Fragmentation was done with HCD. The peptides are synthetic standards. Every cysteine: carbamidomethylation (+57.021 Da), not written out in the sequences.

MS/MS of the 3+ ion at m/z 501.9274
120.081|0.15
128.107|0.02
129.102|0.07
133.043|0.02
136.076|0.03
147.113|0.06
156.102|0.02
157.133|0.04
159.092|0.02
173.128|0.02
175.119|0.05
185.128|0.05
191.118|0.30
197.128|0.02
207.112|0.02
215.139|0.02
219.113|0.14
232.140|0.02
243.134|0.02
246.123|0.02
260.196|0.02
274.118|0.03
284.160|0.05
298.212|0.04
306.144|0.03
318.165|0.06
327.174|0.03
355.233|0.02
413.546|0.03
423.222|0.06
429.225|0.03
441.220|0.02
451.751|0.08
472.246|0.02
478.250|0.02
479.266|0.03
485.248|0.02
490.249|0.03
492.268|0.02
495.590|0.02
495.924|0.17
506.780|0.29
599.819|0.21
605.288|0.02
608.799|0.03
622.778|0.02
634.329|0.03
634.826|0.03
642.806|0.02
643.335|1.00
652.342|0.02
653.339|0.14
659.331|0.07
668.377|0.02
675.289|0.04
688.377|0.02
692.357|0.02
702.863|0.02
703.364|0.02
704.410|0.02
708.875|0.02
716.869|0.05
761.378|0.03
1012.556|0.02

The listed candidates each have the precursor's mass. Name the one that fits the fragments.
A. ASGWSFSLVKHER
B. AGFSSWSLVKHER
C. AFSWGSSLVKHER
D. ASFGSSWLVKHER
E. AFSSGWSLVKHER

C, i.e. AFSWGSSLVKHER.

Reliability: 99%
Labelled peaks: 120.081 -> immonium F, 159.092 -> immonium W, 175.119 -> y1, 191.118 -> a2, 219.113 -> b2, 246.123 -> internal SW-CO, 274.118 -> internal SW, 306.144 -> b3, 429.225 -> y11 3+, 441.220 -> y3, 478.250 -> y12 3+, 495.924 -> precursor-H2O 3+, 506.780 -> y9 2+, 599.819 -> y10 2+, 634.329 -> y11-H2O 2+, 634.826 -> y11-NH3 2+, 643.335 -> y11 2+, 668.377 -> y5, 716.869 -> y12 2+, 1012.556 -> y9